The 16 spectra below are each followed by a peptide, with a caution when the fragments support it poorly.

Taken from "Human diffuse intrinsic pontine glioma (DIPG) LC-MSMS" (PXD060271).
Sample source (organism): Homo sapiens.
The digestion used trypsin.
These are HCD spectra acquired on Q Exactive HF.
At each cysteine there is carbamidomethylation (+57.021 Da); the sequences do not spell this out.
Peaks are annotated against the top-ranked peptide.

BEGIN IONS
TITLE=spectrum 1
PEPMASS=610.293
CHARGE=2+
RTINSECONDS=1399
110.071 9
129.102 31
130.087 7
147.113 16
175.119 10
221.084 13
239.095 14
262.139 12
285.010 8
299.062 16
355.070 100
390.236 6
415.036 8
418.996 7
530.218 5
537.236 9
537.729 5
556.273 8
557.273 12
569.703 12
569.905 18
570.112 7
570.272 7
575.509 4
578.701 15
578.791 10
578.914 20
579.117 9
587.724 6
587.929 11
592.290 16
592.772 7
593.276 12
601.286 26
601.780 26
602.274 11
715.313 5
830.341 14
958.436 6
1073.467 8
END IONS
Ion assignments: 129.102 (y1-H2O+), 130.087 (y1-NH3+), 147.113 (y1+), 262.139 (y2+), 390.236 (y3+), 537.236 (b8++), 601.286 (precursor-H2O++), 601.780 (precursor-NH3++), 715.313 (b5+), 830.341 (b6+), 958.436 (b7+), 1073.467 (b8+)
Putative IDs: {"QRDWEDKDK": 0.99}
Modifications: none | Explained intensity: 30% | Taxon: Homo sapiens | Measured neutral mass: 1218.571 Da

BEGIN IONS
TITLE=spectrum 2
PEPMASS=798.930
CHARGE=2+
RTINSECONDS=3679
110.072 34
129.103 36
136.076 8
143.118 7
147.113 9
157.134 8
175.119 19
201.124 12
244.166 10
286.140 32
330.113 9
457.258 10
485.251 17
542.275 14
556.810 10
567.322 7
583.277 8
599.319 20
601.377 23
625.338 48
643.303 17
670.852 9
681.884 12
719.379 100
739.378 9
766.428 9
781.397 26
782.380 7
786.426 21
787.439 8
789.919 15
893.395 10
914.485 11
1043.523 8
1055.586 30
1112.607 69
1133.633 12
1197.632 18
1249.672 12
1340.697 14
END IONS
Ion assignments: 110.072 (immonium H), 175.119 (y1+), 457.258 (a4+), 485.251 (b4+), 542.275 (b5+), 556.810 (y10++), 601.377 (y5+), 625.338 (y11++), 681.884 (y12++), 789.919 (precursor-H2O++), 1055.586 (y9+), 1112.607 (y10+), 1249.672 (y11+)
Putative IDs: {"SFLHGPELDKGQLR": 0.90}
Modifications: none | Explained intensity: 41% | Taxon: Homo sapiens | Measured neutral mass: 1595.845 Da

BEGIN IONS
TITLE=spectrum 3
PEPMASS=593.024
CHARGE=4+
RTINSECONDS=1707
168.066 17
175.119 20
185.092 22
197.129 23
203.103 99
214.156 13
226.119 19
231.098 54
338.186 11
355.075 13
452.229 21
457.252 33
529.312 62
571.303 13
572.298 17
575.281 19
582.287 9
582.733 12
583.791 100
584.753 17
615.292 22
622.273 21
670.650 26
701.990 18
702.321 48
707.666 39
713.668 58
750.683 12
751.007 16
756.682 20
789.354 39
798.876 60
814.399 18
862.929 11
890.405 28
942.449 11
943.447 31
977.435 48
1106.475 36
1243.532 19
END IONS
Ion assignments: 175.119 (y1+), 203.103 (a2+), 226.119 (internal PQ), 231.098 (b2+), 338.186 (y2+), 452.229 (y3+), 615.292 (y4+), 622.273 (y10++), 670.650 (y17+++), 702.321 (y5+), 713.668 (y18+++), 756.682 (y19+++), 789.354 (y6+), 798.876 (y13++), 862.929 (y14++), 890.405 (y7+), 977.435 (y8+), 1106.475 (y9+), 1243.532 (y10+)
Putative IDs: {"TEEGNNKPQKHESTSSYNYR": 0.99}
Modifications: none | Explained intensity: 56% | Taxon: Homo sapiens | Measured neutral mass: 2368.067 Da

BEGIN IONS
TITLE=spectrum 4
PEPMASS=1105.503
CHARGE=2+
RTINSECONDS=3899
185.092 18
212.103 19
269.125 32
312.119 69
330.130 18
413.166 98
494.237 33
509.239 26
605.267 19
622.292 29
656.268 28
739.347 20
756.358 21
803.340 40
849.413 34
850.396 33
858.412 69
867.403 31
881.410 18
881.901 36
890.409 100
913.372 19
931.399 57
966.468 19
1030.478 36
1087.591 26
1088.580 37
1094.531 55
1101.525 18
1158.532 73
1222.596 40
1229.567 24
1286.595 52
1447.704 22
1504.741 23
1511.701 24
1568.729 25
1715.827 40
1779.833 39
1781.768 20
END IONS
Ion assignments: 212.103 (internal PN), 269.125 (internal PNG), 312.119 (b3-H2O+), 330.130 (b3+), 413.166 (b4-H2O+), 494.237 (internal PNGPQ), 509.239 (y4+), 656.268 (y5+), 739.347 (y6-CH4SO+), 756.358 (y14++), 803.340 (y6+), 858.412 (y17-CH4SO++), 867.403 (y7-CH4SO+), 881.410 (y17-H2O++), 881.901 (y17-NH3++), 890.409 (y17++), 931.399 (y7+), 966.468 (y8-CH4SO+), 1030.478 (y8+), 1094.531 (y10-CH4SO+), 1101.525 (y9+), 1158.532 (y10+), 1222.596 (y12-CH4SO+), 1229.567 (y11+), 1286.595 (y12+), 1447.704 (y14-CH4SO+), 1511.701 (y14+), 1568.729 (y15+), 1715.827 (y17-CH4SO+), 1779.833 (y17+)
Putative IDs: {"(+42.01)-ADTTPNGPQGAGAVQFM(+15.99)M(+15.99)TNK": 0.99}
Modifications: acetylation on the N-terminus, oxidation on M17 and oxidation on M18 | Explained intensity: 82% | Taxon: Homo sapiens | Measured neutral mass: 2208.991 Da

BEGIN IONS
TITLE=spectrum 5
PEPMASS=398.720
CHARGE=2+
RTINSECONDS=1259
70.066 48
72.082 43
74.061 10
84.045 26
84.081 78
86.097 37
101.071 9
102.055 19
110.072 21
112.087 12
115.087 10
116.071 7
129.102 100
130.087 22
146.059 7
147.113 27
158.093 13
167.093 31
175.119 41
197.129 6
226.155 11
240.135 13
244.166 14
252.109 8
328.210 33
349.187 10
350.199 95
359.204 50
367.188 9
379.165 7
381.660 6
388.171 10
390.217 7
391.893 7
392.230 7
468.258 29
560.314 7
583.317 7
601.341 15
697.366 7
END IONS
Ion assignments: 72.082 (immonium V), 84.045 (immonium E-H2O), 84.081 (immonium K-NH3), 86.097 (immonium L/I), 102.055 (immonium E), 110.072 (immonium H), 129.102 (y1-H2O+), 130.087 (y1-NH3+), 147.113 (y1+), 349.187 (y6++), 583.317 (y5+), 697.366 (y6+)
Putative IDs: {"VNHEGIK": 0.90}
Modifications: none | Explained intensity: 43% | Taxon: Homo sapiens | Measured neutral mass: 795.425 Da

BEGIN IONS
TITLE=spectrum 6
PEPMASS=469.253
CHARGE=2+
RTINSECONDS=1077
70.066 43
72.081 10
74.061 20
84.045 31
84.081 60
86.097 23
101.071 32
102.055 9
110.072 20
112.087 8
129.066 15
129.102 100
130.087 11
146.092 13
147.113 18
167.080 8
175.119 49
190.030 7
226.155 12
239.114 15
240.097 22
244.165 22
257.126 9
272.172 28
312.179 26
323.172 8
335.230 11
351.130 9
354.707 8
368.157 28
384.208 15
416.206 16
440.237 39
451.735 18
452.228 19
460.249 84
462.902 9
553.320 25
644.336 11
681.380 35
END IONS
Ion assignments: 84.045 (immonium Q-NH3), 86.097 (immonium L/I), 101.071 (a1+), 110.072 (immonium H), 112.087 (immonium R-NH3), 175.119 (y1+), 239.114 (b2-H2O+), 240.097 (b2-NH3+), 257.126 (b2+), 312.179 (y2+), 368.157 (b3-NH3+), 440.237 (y3+), 460.249 (precursor-H2O++), 553.320 (y4+), 681.380 (y5+)
Putative IDs: {"QQQLQHR": 0.50, "QQQIQHR": 0.50}
Measured neutral mass: 936.491 Da

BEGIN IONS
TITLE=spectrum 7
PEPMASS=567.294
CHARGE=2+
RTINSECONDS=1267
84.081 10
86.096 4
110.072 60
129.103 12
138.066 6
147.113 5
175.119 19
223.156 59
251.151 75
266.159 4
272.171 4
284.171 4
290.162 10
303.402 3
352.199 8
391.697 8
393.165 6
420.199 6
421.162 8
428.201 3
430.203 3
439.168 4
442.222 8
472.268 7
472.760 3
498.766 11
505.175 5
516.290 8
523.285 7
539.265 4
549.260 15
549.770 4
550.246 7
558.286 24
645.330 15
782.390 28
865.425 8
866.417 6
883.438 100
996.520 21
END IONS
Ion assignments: 86.096 (immonium L/I), 110.072 (immonium H), 175.119 (y1+), 223.156 (a2+), 251.151 (b2+), 352.199 (b3+), 391.697 (y6++), 442.222 (y7++), 498.766 (y8++), 516.290 (y4+), 558.286 (precursor-H2O++), 645.330 (y5+), 782.390 (y6+), 865.425 (y7-H2O+), 866.417 (y7-NH3+), 883.438 (y7+), 996.520 (y8+)
Putative IDs: {"HLTHENVQR": 0.99}
Modifications: none | Explained intensity: 77% | Taxon: Homo sapiens | Measured neutral mass: 1132.573 Da

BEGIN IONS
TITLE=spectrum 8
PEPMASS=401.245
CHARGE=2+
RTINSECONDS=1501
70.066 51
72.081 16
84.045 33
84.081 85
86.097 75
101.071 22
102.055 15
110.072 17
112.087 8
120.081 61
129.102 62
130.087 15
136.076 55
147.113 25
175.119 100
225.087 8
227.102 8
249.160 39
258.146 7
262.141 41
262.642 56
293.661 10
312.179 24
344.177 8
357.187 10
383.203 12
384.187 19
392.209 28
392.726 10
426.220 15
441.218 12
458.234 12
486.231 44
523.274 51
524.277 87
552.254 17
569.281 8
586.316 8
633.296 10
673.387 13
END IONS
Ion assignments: 72.081 (immonium V), 84.045 (immonium Q-NH3), 84.081 (immonium K-NH3), 86.097 (immonium L/I), 101.071 (immonium Q), 129.102 (y1-H2O+), 130.087 (y1-NH3+), 147.113 (y1+), 227.102 (b2-NH3+), 258.146 (y2-NH3+), 392.726 (precursor-NH3++), 673.387 (y6+)
Putative IDs: {"KDALVQK": 0.70, "something unlisted": 0.30}
Measured neutral mass: 800.475 Da

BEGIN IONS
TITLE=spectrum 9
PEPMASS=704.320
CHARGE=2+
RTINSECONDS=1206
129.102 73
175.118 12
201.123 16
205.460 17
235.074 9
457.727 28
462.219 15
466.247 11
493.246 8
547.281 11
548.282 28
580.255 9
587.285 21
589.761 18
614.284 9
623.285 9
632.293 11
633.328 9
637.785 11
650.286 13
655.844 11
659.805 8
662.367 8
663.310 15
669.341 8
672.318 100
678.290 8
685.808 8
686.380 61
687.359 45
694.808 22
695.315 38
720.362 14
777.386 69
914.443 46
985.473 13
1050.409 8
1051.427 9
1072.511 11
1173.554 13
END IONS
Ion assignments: 175.118 (y1+), 235.074 (b2+), 457.727 (y9++), 493.246 (y10++), 587.285 (y12++), 633.328 (y6+), 672.318 (precursor-CH4SO++), 695.315 (precursor-H2O++), 720.362 (y7+), 777.386 (y8+), 914.443 (y9+), 985.473 (y10+), 1072.511 (y11+), 1173.554 (y12+)
Putative IDs: {"SM(+15.99)TSAHGSASVNSR": 0.99}
Modifications: oxidation on M2 | Explained intensity: 46% | Taxon: Homo sapiens | Measured neutral mass: 1406.625 Da

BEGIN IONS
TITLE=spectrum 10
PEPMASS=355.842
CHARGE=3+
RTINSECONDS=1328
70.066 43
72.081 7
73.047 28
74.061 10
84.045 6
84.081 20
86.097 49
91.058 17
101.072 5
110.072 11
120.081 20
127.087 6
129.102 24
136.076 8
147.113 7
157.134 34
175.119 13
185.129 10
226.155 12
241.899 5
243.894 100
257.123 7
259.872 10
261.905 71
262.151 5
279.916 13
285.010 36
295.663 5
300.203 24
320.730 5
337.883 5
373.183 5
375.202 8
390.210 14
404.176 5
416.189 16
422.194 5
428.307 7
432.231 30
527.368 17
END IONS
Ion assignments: 70.066 (immonium P), 84.045 (immonium Q-NH3), 101.072 (immonium Q), 136.076 (immonium Y), 175.119 (y1+), 257.123 (b5++), 262.151 (y2+), 373.183 (y3-NH3+), 390.210 (y3+), 416.189 (b4+)
Putative IDs: {"GRDSPYQSR": 0.99}
Modifications: none | Explained intensity: 17% | Taxon: Homo sapiens | Measured neutral mass: 1064.504 Da

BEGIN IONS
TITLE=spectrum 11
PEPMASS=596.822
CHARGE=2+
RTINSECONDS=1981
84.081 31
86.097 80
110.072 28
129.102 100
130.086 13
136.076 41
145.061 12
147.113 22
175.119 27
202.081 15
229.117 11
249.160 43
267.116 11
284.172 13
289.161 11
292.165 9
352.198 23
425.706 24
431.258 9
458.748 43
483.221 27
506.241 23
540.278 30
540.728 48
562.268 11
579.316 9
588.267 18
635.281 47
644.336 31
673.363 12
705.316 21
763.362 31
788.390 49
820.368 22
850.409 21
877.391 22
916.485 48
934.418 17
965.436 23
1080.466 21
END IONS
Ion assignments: 84.081 (immonium K-NH3), 86.097 (immonium L/I), 129.102 (y1-H2O+), 130.086 (y1-NH3+), 136.076 (immonium Y), 147.113 (y1+), 249.160 (a2+), 431.258 (y4+), 458.748 (y8++), 540.278 (y9++), 673.363 (y6+), 788.390 (y7+), 916.485 (y8+)
Putative IDs: {"LYKDNQGNLK": 0.99}
Modifications: none | Explained intensity: 47% | Taxon: Homo sapiens | Measured neutral mass: 1191.629 Da

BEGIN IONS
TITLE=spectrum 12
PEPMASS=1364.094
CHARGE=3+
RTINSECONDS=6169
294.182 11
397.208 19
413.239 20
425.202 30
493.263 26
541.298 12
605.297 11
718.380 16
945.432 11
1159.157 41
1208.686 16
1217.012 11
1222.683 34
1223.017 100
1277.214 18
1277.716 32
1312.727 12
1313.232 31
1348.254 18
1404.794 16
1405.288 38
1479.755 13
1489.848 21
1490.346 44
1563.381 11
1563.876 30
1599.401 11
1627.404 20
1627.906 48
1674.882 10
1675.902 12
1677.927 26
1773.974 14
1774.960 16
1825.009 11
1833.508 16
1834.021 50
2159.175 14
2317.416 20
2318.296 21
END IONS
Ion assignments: 397.208 (a4+), 413.239 (internal PTLT), 425.202 (b4+), 493.263 (y5+), 541.298 (internal PTLTGA), 605.297 (b6-H2O+), 718.380 (b7-H2O+), 945.432 (y9+), 1159.157 (y22++), 1208.686 (y23++), 1277.214 (y24++), 1277.716 (y24++ isotope), 1312.727 (y25++), 1313.232 (y25++ isotope), 1348.254 (y26++), 1404.794 (y27++), 1405.288 (y27++ isotope), 1489.848 (y29++), 1490.346 (y29++ isotope), 1563.381 (y30++), 1563.876 (y30++ isotope), 1627.404 (y32++), 1627.906 (y32++ isotope), 1674.882 (b17+), 1677.927 (y33++), 1773.974 (b18+), 1825.009 (y36-NH3++), 1833.508 (y36++), 1834.021 (y36++ isotope)
Putative IDs: {"(-17.03)-QVDVPTLTGAFGILAAHVPTLQVLRPGLVVVHAEDGTTSK": 0.90}
Modifications: cyclisation to pyroglutamate on the N-terminus | Explained intensity: 72% | Taxon: Homo sapiens | Measured neutral mass: 4089.260 Da

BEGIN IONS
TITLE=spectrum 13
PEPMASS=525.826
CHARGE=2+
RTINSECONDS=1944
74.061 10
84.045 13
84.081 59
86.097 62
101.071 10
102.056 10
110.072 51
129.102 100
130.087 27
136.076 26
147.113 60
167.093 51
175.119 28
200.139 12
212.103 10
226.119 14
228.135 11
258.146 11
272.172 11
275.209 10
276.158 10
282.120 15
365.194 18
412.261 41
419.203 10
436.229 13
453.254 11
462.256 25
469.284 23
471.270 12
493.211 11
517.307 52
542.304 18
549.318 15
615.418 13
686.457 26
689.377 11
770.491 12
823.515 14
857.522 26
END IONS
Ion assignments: 84.081 (immonium K-NH3), 86.097 (immonium L/I), 110.072 (immonium H), 129.102 (y1-H2O+), 130.087 (y1-NH3+), 147.113 (y1+), 200.139 (a2+), 228.135 (b2+), 275.209 (y2+), 365.194 (b3+), 412.261 (y7++), 419.203 (b4-NH3+), 436.229 (b4+), 469.284 (y8++), 517.307 (precursor-NH3++), 549.318 (b5+), 615.418 (y5+), 686.457 (y6+), 823.515 (y7+)
Putative IDs: {"INHALLNKK": 0.99}
Modifications: none | Explained intensity: 64% | Taxon: Homo sapiens | Measured neutral mass: 1049.637 Da

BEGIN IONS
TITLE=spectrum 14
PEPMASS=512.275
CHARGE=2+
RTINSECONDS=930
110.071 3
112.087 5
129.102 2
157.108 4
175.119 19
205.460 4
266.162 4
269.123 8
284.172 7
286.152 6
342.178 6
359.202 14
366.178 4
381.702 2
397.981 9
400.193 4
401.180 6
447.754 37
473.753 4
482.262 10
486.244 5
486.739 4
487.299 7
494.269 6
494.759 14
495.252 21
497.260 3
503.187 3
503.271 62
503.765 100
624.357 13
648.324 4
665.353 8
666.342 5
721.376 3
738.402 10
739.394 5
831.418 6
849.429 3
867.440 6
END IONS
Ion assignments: 110.071 (immonium H), 112.087 (immonium R-NH3), 157.108 (y1-H2O+), 175.119 (y1+), 266.162 (internal HK), 269.123 (b2-NH3+), 286.152 (b2+), 342.178 (y3-NH3+), 359.202 (y3+), 381.702 (b6++), 400.193 (b3+), 447.754 (y7++), 487.299 (y4+), 503.271 (precursor-H2O++), 503.765 (precursor-NH3++), 624.357 (y5+), 648.324 (b5-NH3+), 665.353 (b5+), 721.376 (y6-NH3+), 738.402 (y6+), 831.418 (b7-H2O+), 849.429 (b7+)
Putative IDs: {"ERNHKPSR": 0.99}
Modifications: none | Explained intensity: 74% | Taxon: Homo sapiens | Measured neutral mass: 1022.535 Da

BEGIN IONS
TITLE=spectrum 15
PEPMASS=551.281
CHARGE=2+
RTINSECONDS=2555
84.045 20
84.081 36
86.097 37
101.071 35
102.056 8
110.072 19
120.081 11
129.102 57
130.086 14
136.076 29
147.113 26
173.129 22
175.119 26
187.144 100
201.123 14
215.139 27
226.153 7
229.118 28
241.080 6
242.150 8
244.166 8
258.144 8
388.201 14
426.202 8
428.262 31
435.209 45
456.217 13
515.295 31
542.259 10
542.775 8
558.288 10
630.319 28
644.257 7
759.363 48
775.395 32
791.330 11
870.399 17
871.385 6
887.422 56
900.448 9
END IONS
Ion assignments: 84.045 (immonium E-H2O), 86.097 (immonium L/I), 101.071 (immonium Q), 102.056 (immonium E), 175.119 (y1+), 187.144 (a2+), 215.139 (b2+), 242.150 (internal LQ), 428.262 (y4+), 435.209 (y8-H2O++), 515.295 (y5+), 630.319 (y6+), 759.363 (y7+), 870.399 (y8-NH3+), 887.422 (y8+)
Putative IDs: {"TLQEDSPGVR": 0.99}
Modifications: none | Explained intensity: 56% | Taxon: Homo sapiens | Measured neutral mass: 1100.547 Da

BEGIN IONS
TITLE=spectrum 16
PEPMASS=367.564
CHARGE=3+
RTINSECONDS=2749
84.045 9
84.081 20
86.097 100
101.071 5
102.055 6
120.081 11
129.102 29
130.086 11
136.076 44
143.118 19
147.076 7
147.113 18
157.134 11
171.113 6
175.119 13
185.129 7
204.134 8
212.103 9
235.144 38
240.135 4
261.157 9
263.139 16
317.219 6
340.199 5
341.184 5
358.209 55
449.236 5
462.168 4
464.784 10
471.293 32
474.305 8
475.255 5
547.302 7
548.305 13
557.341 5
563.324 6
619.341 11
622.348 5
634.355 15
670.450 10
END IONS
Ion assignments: 84.045 (immonium Q-NH3), 84.081 (immonium K-NH3), 86.097 (immonium L/I), 101.071 (immonium Q), 129.102 (y1-H2O+), 130.086 (y1-NH3+), 147.076 (a2+), 147.113 (y1+), 670.450 (y6+)
Putative IDs: {"SSQKPTVLIK": 0.60, "something unlisted": 0.40}
Measured neutral mass: 1099.670 Da